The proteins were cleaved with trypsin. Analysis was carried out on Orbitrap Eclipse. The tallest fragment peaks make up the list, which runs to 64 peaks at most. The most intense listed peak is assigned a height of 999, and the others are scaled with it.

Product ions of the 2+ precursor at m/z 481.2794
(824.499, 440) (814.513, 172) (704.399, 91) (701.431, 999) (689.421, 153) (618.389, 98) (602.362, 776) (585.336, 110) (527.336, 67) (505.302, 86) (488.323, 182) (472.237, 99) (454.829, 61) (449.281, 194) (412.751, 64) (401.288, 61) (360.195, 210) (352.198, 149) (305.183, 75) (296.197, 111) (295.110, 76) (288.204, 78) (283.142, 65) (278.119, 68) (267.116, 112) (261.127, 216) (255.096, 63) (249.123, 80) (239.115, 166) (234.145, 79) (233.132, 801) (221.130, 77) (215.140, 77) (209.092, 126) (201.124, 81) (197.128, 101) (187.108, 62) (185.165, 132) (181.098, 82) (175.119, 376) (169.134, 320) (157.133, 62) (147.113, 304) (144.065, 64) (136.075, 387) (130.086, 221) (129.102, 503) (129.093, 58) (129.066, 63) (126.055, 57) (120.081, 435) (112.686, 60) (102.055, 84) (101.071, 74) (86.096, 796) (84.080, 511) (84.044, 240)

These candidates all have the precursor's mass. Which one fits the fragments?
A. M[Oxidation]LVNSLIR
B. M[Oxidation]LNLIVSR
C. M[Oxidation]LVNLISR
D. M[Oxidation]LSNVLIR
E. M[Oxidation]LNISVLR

A, sequence M[Oxidation]LVNSLIR.

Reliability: confident, 99%
Matched peaks:
175.119: y1
288.204: y2
401.288: y3
488.323: y4
602.362: y5
701.431: y6
814.513: y7
261.127: b2
360.195: b3
585.336: y5-NH3
197.128: b2-CH4SO
296.197: b3-CH4SO
233.132: a2
449.281: prec-CH4SO(2+)
201.124: int(SL)
86.096: Imm-L/I